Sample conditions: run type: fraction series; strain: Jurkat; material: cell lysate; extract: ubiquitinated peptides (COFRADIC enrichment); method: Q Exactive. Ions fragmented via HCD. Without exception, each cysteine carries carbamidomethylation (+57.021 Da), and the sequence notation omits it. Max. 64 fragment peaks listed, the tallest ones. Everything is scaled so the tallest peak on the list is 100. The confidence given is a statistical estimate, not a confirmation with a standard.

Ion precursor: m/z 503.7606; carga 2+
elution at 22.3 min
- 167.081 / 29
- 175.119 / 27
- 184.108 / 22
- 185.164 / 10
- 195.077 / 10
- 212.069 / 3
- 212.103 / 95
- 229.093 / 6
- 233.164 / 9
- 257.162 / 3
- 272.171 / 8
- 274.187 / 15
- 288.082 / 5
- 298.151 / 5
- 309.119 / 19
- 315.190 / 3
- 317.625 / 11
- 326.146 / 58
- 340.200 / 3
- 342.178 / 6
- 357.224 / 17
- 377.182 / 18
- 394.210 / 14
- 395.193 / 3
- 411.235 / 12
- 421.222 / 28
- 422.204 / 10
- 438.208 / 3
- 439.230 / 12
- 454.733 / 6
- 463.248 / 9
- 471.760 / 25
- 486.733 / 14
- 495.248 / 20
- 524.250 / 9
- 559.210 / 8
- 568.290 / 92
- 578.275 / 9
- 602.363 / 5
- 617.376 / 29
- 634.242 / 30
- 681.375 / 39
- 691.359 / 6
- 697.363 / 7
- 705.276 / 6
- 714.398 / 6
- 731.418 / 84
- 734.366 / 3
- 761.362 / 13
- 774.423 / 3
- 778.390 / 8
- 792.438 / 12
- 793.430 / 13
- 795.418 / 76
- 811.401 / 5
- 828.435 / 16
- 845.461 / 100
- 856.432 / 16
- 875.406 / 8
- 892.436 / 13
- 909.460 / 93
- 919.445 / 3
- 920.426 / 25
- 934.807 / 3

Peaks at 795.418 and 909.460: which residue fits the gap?
A residue mass of 114.043, that of asparagine (N), matches the observed gap of 114.042.

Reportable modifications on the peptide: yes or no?
Yes, the peptide bears oxidation on M6.

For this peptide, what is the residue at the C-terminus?
Arginine [R].

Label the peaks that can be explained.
{"175.119": "y_1", "274.187": "y_2", "421.222": "y_3", "568.290": "y_4", "681.375": "y_5", "795.418": "y_6", "909.460": "y_7", "212.103": "b_2", "326.146": "b_3", "439.230": "b_4", "257.162": "y_2-NH3", "357.224": "y_3-CH4SO", "617.376": "y_5-CH4SO", "731.418": "y_6-CH4SO", "778.390": "y_6-NH3", "845.461": "y_7-CH4SO", "892.436": "y_7-NH3", "195.077": "b_2-NH3", "309.119": "b_3-NH3", "422.204": "b_4-NH3", "184.108": "a_2", "298.151": "a_3", "411.235": "a_4", "471.760": "precursor-CH4SO^2", "495.248": "precursor-NH3^2", "229.093": "NN internal", "342.178": "NNL internal"}

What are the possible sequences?
PNNLFM[Oxidation]VR 0.99

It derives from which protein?
26S proteasome non-ATPase regulatory subunit 2 (PSMD2, Q13200), residues 756 to 763.